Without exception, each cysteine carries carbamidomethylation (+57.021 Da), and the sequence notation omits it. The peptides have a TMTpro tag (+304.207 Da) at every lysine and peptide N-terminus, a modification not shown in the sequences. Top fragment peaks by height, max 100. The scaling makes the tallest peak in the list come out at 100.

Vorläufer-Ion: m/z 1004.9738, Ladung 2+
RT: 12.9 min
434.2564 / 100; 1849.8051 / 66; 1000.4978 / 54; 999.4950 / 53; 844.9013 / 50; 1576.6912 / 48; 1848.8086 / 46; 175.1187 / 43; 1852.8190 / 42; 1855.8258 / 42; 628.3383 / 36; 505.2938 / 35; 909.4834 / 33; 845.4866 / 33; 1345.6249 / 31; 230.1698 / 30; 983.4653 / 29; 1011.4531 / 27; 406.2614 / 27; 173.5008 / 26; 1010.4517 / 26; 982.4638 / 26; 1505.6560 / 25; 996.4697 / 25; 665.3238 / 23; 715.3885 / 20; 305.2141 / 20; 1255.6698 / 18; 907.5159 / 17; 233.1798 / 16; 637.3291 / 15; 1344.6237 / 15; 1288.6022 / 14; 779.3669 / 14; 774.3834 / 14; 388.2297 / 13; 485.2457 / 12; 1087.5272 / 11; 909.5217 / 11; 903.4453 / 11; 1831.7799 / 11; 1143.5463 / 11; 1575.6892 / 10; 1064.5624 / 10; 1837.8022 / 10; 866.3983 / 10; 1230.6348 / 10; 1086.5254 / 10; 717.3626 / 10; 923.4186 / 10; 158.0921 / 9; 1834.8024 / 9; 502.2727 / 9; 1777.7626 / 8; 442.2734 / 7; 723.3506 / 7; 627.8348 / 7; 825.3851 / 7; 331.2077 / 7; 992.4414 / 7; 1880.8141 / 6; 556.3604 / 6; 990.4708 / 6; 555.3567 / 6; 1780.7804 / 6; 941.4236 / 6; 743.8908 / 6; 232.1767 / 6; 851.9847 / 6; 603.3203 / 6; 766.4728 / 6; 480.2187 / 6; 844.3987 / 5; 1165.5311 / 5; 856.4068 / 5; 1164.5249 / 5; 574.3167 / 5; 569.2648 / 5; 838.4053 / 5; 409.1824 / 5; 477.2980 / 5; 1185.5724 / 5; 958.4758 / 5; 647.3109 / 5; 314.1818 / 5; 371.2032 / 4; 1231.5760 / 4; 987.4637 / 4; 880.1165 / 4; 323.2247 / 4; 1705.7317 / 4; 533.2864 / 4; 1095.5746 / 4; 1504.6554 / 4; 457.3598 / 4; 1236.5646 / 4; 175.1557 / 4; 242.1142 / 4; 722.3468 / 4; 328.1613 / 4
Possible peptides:
#1 EACGGSGSPGAGGGTNGGVR	99%
Chemical formula: C72[13C]7H130N26[15N]2O31S; Bonds covered: 16 of 19; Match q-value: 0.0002; Protein: Hyaluronan and proteoglycan link protein 4 (Hapln4, A0ABK0LGA2); Protein's organism: Rattus norvegicus; Stretches of unproven order: P9-G10, G18-V19
Peak labels: 158.0921 [y1-NH3] | 175.1187 [y1] | 242.1142 [int GSP] | 305.2141 [tag ion] | 314.1818 [y3-NH3] | 328.1613 [int NGGV] | 331.2077 [y3] | 371.2032 [y4-NH3] | 388.2297 [y4] | 406.2614 [a1] | 434.2564 [b1] | 477.2980 [a2] | 485.2457 [y5-NH3] | 502.2727 [y5] | 505.2938 [b2] | 603.3203 [y6] | 637.3291 [a3] | 647.3109 [b3-H2O] | 665.3238 [b3] | 717.3626 [y8] | 722.3468 [b4] | 774.3834 [y9] | 779.3669 [b5] | 838.4053 [a6] | 866.3983 [b6] | 923.4186 [b7] | 982.4638 [y12-NH3] | 983.4653 [y12-NH3+i] | 992.4414 [b8-H2O] | 999.4950 [y12] | 1000.4978 [y12+i] | 1010.4517 [b8] | 1011.4531 [b8+i] | 1086.5254 [y13] | 1087.5272 [y13+i] | 1143.5463 [y14] | 1164.5249 [b10] | 1165.5311 [b10+i] | 1344.6237 [y17] | 1504.6554 [y18] | 1575.6892 [y19]

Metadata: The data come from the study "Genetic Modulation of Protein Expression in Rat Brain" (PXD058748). Origin (species): Rattus norvegicus. The sample: material: whole brain. For digestion, trypsin was used. The measurements used Orbitrap Fusion as the mass spectrometer and HCD for fragmentation.